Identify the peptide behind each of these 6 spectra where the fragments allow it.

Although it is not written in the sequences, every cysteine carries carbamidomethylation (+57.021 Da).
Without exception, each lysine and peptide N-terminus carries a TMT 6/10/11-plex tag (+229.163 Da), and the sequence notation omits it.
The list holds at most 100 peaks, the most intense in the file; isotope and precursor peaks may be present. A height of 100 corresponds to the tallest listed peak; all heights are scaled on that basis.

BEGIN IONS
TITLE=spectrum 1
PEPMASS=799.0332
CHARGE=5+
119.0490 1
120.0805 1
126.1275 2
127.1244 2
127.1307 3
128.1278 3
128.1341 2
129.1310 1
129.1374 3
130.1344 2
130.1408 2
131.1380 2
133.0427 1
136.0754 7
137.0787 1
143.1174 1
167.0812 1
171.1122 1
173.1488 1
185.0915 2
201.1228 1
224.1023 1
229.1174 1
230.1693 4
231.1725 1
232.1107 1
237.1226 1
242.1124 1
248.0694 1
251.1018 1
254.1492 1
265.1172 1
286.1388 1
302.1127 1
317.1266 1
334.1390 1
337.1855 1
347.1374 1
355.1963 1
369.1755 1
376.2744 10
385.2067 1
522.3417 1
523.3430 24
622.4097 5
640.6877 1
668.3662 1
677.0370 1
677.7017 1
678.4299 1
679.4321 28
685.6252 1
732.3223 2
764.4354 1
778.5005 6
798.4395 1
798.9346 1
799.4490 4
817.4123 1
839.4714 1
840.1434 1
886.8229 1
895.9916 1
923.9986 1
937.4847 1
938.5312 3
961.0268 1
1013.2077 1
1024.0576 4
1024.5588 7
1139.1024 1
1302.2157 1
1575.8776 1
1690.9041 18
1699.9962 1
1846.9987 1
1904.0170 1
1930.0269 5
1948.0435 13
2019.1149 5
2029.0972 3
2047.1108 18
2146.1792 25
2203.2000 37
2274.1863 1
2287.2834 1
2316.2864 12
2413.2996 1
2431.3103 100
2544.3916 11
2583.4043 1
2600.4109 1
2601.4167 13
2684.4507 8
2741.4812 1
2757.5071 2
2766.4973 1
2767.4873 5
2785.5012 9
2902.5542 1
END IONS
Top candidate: TEMKQGAPTSFLPPEASQLKPDRQQFQSR at M+1
Certainty: 0.60
Fragment ions:
2047.1108  y15
1024.5588  y15++ M+1
1024.0576  y15++
230.1693  tag ion
128.1278  tag reporter
129.1374  tag reporter
127.1307  tag reporter
2029.0972  y15-H2O
131.1380  tag reporter
126.1275  tag reporter
128.1341  tag reporter
130.1408  tag reporter
130.1344  tag reporter
127.1244  tag reporter
129.1310  tag reporter
1846.9987  b13
923.9986  b13++
120.0805  immonium F
231.1725  tag ion M+1

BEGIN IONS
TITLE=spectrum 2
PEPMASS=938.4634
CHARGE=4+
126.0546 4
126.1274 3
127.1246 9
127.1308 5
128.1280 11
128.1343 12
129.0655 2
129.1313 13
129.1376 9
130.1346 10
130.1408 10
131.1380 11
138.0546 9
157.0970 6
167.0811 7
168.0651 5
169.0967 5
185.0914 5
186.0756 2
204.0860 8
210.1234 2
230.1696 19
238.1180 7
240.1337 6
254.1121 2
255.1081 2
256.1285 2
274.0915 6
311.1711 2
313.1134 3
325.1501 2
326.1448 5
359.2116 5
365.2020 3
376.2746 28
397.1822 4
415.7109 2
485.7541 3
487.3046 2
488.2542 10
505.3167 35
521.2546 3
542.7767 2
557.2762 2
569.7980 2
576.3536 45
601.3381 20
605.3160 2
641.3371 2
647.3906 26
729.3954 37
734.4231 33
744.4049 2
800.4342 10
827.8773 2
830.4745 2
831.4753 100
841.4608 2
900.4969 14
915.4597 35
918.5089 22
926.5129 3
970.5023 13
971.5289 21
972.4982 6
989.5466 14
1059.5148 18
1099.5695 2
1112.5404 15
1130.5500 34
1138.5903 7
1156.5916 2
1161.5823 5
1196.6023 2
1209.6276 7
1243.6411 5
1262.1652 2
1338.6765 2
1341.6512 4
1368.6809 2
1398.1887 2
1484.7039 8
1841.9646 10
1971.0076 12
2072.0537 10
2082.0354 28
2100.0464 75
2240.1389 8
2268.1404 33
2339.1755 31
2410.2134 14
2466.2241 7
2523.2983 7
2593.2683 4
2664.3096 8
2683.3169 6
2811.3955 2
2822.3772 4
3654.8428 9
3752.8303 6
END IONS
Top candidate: EELQAN[+0.9840]GSAPAADKEEPAAAGS[+79.9663]GAASPSAAEK
Certainty: 0.90
Calculated mass: 3749.8242 Da | Bond coverage: 23 of 31 | Order taken from the database: G7-S8, P10-D13, P17-A18, G21-A24
Fragment ions:
831.4753  y6
2100.0464  b16
576.3536  y3
729.3954  b4
915.4597  b6
505.3167  y2
1130.5500  b9
2268.1404  b18
734.4231  y5
2339.1755  b19
2082.0354  b16-H2O
376.2746  y1
647.3906  y4
918.5089  y7
971.5289  y8-H2O
601.3381  b3
230.1696  tag ion
1059.5148  b8
1112.5404  b9-H2O
900.4969  y7-H2O
2410.2134  b20
989.5466  y8
129.1313  tag reporter
1971.0076  b15
128.1343  tag reporter
131.1380  tag reporter
128.1280  tag reporter
130.1346  tag reporter
1841.9646  b14
488.2542  b2
2072.0537  a16
130.1408  tag reporter
800.4342  b5
127.1246  tag reporter
129.1376  tag reporter
2664.3096  b24-H3PO4
1484.7039  b13
2240.1389  a18
238.1180  SAP-H2O internal
2523.2983  y23-H3PO4
167.0811  SP-H2O internal
157.0970  SP-CO internal
240.1337  APA internal
185.0914  SP internal
169.0967  AP internal
127.1308  tag reporter
1161.5823  b19-NH3++
359.2116  b1
1243.6411  y12-H3PO4
2593.2683  b23-H3PO4
2822.3772  b26-H3PO4
126.1274  tag reporter
1262.1652  y23-H3PO4++
256.1285  SAP internal
129.0655  AG internal
487.3046  y2-H2O
841.4608  PAADKE internal
1196.6023  b20-H2O++
311.1711  APAA internal

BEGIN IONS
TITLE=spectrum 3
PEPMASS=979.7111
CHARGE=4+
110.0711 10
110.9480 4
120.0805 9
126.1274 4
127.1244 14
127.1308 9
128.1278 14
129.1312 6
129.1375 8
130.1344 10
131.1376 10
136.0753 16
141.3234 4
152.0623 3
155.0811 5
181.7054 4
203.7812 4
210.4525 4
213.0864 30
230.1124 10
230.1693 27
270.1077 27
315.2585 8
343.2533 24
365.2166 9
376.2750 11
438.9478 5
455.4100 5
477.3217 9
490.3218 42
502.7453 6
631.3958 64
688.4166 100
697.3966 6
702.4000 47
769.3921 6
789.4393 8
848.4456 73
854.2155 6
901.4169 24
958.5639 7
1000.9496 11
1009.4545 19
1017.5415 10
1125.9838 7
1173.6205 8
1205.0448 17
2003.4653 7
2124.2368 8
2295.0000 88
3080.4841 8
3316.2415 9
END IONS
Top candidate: LFPN[+0.9840]SLDQTDMHGDSEYNIMFGPDICGPGTK
Certainty: 0.90
Calculated mass: 3914.8207 Da | Bond coverage: 14 of 30 | Order taken from the database: P3-N4, L6-D7, Q8-D14, S15-E16, Y17-N18, I19-G22, P23-I25, P28-G29
Fragment ions:
688.4166  y5
2295.0000  b18
848.4456  y6
631.3958  y4
702.4000  b4
490.3218  b2
213.0864  PN[+0.9840] internal
270.1077  GPD internal
230.1693  tag ion
901.4169  b14++
343.2533  b1
1009.4545  b16++
136.0753  immonium Y
128.1278  tag reporter
127.1244  tag reporter
376.2750  y1
1017.5415  b7
110.0711  immonium H
230.1124  QT internal
131.1376  tag reporter
130.1344  tag reporter
477.3217  y2
127.1308  tag reporter
120.0805  immonium F
315.2585  a1
789.4393  b5
1173.6205  y9
129.1375  tag reporter
129.1312  tag reporter
155.0811  GP internal
126.1274  tag reporter

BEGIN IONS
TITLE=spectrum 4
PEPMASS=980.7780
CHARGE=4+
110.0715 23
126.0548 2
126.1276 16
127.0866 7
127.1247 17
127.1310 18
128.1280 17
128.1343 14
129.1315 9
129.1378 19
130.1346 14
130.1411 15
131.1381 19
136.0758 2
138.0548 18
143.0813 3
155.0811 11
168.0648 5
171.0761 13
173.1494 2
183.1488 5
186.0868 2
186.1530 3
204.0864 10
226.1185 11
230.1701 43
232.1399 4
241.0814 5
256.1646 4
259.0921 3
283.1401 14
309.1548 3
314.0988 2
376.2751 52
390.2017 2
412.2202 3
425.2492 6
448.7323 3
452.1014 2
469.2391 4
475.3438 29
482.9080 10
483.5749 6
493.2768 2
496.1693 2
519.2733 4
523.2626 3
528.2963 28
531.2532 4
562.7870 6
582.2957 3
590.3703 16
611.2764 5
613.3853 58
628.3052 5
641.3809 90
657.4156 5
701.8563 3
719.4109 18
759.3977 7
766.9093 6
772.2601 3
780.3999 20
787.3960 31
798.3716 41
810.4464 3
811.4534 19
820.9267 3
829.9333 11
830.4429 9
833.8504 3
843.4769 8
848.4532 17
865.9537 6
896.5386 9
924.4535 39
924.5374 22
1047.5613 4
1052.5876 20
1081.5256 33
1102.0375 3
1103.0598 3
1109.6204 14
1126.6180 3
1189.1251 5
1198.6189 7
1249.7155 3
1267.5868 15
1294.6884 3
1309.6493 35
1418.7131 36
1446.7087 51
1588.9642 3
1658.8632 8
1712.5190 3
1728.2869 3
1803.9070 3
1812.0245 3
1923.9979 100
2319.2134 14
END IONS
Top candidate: GPSGIP[+15.9949]GLQGPAGPIGP[+15.9949]QGLP[+15.9949]GLKGEP[+15.9949]GLP[+15.9949]GPP[+15.9949]GEGR
Certainty: 0.25
Lower-ranked matches: GPSGIP[+15.9949]GLQGP[+15.9949]AGPIGPQGLP[+15.9949]GLKGEP[+15.9949]GLP[+15.9949]GPP[+15.9949]GEGR, 0.05; GPSGIP[+15.9949]GLQGPAGP[+15.9949]IGPQGLP[+15.9949]GLKGEP[+15.9949]GLP[+15.9949]GPP[+15.9949]GEGR, 0.05
Fragment ions under the best match:
641.3809  b5
613.3853  a5
230.1701  tag ion
798.3716  y8
1081.5256  y11
528.2963  b4
924.5374  b8
1052.5876  b9
131.1381  tag reporter
811.4534  b7
129.1378  tag reporter
127.1310  tag reporter
128.1280  tag reporter
127.1247  tag reporter
126.1276  tag reporter
130.1411  tag reporter
1267.5868  y13
1109.6204  b10
2319.2134  y21
130.1346  tag reporter
128.1343  tag reporter
283.1401  QGP internal
226.1185  GPA internal
129.1315  tag reporter
896.5386  a8
628.3052  y6
611.2764  y6-NH3
657.4156  LKGE internal
232.1399  y2
531.2532  y5
469.2391  P[+15.9949]GLQG internal
412.2202  P[+15.9949]GLQ internal
493.2768  PAGPIG internal

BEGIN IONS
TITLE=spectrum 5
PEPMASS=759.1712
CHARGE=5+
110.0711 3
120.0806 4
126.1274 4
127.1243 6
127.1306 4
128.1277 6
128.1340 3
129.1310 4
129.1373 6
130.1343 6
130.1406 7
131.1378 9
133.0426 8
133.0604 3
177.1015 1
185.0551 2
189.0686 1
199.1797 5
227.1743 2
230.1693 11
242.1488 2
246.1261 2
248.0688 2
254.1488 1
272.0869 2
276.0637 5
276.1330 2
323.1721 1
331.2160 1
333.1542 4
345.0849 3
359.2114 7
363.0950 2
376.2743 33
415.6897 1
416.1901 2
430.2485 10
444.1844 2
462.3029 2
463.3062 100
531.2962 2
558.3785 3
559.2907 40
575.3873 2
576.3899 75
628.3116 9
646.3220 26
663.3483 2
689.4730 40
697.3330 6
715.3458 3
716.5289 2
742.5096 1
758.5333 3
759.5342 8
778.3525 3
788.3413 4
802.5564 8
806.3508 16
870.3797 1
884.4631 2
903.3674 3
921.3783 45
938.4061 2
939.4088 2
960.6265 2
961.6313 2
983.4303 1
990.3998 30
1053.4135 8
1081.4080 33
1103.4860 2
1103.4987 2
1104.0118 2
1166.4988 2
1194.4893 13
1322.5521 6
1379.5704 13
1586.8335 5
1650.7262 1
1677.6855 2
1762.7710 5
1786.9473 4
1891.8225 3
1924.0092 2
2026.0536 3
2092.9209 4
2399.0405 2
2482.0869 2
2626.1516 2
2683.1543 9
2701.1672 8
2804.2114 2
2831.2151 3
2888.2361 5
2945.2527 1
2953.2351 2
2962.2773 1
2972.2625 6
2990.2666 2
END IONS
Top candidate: no confident match

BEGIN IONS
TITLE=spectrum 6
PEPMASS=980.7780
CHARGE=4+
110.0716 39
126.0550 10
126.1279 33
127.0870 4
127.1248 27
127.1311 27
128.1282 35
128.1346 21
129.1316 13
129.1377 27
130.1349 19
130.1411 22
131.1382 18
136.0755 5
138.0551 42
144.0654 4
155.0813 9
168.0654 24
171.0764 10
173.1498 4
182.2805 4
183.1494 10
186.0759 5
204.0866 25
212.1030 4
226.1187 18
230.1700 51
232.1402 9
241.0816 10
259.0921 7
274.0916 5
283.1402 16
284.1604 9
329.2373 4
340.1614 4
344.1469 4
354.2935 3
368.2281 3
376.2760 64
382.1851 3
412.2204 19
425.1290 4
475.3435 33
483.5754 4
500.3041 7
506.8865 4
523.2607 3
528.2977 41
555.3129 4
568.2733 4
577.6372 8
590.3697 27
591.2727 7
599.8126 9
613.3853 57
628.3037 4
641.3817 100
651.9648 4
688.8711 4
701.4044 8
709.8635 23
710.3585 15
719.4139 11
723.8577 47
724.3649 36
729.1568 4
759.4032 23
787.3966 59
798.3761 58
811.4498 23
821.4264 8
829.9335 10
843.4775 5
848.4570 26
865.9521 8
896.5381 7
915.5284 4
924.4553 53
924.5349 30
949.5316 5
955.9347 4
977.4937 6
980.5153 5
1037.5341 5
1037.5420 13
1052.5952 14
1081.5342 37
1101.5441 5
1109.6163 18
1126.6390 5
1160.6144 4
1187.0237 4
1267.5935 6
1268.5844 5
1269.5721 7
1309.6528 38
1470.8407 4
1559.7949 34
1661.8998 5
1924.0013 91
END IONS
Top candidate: GPSGIP[+15.9949]GLQGP[+15.9949]AGP[+15.9949]IGPQGLPGLKGEP[+15.9949]GLP[+15.9949]GPP[+15.9949]GEGR
Certainty: 0.15
Lower-ranked matches: GPSGIP[+15.9949]GLQGP[+15.9949]AGPIGPQGLP[+15.9949]GLKGEP[+15.9949]GLP[+15.9949]GP[+15.9949]PGEGR, 0.10; GPSGIP[+15.9949]GLQGPAGP[+15.9949]IGPQGLP[+15.9949]GLKGEP[+15.9949]GLP[+15.9949]GP[+15.9949]PGEGR, 0.10
Fragment ions under the best match:
641.3817  b5
798.3761  y8
613.3853  a5
230.1700  tag ion
528.2977  b4
1081.5342  y11
128.1282  tag reporter
126.1279  tag reporter
924.5349  b8
127.1248  tag reporter
127.1311  tag reporter
129.1377  tag reporter
811.4498  b7
130.1411  tag reporter
128.1346  tag reporter
130.1349  tag reporter
412.2204  P[+15.9949]GLQ internal
131.1382  tag reporter
1109.6163  b10
283.1402  GPQ internal
1052.5952  b9
129.1316  tag reporter
232.1402  y2
284.1604  GIP[+15.9949] internal
500.3041  a4
896.5381  a8
1267.5935  y13
340.1614  GPQG internal
628.3037  y6

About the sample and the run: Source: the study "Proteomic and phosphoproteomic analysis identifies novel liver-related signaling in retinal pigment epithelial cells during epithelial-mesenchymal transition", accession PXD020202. The origin of the sample is Homo sapiens. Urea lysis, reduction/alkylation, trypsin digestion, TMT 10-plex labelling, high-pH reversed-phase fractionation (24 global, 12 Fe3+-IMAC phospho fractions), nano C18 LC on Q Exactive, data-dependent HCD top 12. The digest was prepared with trypsin. Note that the instrument was Q Exactive. The software merged each recognised isotope cluster into one peak at charge 1.